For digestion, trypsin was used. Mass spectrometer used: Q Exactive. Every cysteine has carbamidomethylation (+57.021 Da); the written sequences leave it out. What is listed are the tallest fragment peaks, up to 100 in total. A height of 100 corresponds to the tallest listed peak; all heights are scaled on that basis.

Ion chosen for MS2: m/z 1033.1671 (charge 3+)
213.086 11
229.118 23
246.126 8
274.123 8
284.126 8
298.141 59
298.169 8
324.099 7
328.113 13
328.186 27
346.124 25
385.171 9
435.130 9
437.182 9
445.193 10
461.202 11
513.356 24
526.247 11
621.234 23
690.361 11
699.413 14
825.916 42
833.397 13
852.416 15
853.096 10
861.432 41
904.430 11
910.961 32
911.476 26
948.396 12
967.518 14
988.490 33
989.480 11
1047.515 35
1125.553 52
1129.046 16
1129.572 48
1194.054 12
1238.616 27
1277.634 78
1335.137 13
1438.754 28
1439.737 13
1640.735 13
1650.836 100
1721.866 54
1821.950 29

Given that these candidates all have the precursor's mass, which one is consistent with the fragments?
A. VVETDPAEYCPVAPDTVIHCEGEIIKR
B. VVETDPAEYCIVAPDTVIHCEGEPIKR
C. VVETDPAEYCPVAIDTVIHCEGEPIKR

Answer: B
For the b and y ions, the match counts are 6 for A, 17 for B and 12 for C.

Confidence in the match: very high, 98%
Annotation:
- internal DP, 213.086
- internal VE, 229.118
- internal CI-CO, 246.126
- internal CI, 274.123
- internal DPA, 284.126
- internal PAE, 298.141
- internal YC, 324.099
- internal ETD-H2O, 328.113
- b3, 328.186
- internal ETD, 346.124
- internal TDPA, 385.171
- internal YCI, 437.182
- internal VETD, 445.193
- internal PAEY, 461.202
- y4, 513.356
- b5-H2O, 526.247
- internal PAEYC, 621.234
- y6, 699.413
- y14²⁺, 825.916
- y15-H2O²⁺, 852.416
- y15²⁺, 861.432
- y16²⁺, 910.961
- y17²⁺, 967.518
- y8, 988.490
- y18²⁺, 1047.515
- y9, 1125.553
- y19²⁺, 1129.046
- y10, 1238.616
- y22²⁺, 1277.634
- y23²⁺, 1335.137
- y12, 1438.754
- y14, 1650.836
- y15, 1721.866